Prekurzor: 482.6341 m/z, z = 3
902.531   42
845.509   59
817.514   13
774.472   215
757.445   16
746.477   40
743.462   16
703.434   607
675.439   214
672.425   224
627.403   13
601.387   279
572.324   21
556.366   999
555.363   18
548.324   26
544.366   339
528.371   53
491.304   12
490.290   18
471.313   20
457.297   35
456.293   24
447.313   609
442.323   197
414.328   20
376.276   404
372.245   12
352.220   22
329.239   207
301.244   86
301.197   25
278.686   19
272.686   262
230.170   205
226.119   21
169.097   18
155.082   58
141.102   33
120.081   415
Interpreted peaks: 120.081 [Imm-F], 141.102 [internal PA-CO], 155.082 [internal GP], 169.097 [internal PA], 226.119 [internal AGP], 230.170 [tag ion], 272.686 [y3 2+], 301.197 [y4 2+], 301.244 [a1], 329.239 [b1], 376.276 [y1], 414.328 [a2], 442.323 [b2], 447.313 [y2], 528.371 [a3], 544.366 [y3], 556.366 [b3], 601.387 [y4], 672.425 [y5], 675.439 [a4], 703.434 [b4], 743.462 [y6], 746.477 [a5], 757.445 [b5-NH3], 774.472 [b5], 817.514 [a6], 845.509 [b6], 902.531 [b7]
Best match: (+229.16)-VINFAAGPAK(+229.16)
Est. probability: 99%
Theoretical neutral mass: 1444.8808 Da; Precursor error: -0.2 ppm; Explained intensity: 96%; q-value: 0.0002; Species: Drosophila melanogaster; Precursor neutral mass: 1444.880 Da

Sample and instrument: Species sampled: Drosophila melanogaster. Recorded for this sample: run type: fraction series; strain: w1118; material: thorax (skeletal muscle), male; mixed conditions: age 1 week and 8 weeks; fraction: 13. Protease for the digest: trypsin. Acquisition: HCD on Orbitrap Fusion.